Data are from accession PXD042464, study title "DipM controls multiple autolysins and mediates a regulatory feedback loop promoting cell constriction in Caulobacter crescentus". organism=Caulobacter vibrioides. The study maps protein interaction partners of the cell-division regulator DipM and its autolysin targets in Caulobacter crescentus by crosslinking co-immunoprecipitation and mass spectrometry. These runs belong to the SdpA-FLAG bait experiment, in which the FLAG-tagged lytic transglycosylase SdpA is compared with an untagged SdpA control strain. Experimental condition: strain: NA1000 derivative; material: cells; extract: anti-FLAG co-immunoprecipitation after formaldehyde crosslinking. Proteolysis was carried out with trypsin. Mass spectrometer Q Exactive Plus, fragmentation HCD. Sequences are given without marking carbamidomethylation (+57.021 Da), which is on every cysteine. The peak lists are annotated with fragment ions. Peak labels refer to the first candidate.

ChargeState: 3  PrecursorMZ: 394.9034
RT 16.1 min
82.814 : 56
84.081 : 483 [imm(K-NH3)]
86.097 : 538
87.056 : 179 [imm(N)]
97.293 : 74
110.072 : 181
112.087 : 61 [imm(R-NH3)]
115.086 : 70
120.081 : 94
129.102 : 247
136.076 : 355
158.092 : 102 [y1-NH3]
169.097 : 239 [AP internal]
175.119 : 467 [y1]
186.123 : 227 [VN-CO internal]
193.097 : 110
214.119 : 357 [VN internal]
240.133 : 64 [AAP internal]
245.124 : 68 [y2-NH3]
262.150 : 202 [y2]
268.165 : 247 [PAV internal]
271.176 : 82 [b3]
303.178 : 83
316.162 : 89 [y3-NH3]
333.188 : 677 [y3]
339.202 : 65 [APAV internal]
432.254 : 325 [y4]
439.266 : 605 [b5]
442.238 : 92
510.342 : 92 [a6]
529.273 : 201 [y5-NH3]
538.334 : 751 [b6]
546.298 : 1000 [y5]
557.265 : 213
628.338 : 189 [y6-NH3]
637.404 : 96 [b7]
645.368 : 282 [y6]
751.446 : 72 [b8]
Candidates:
1) KAAPAVVNVASR | 99%
Formula: C51H91N17O15 | Backbone bonds with an ion: 8 of 11 | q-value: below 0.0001 | From protein: DegP/HtrA-family serine protease (CCNA_01341, A0A0H3C696) | Protein positions: 59-70 | Observed mass: 1181.688 Da | Order taken from the database: K1-A3, P4-A5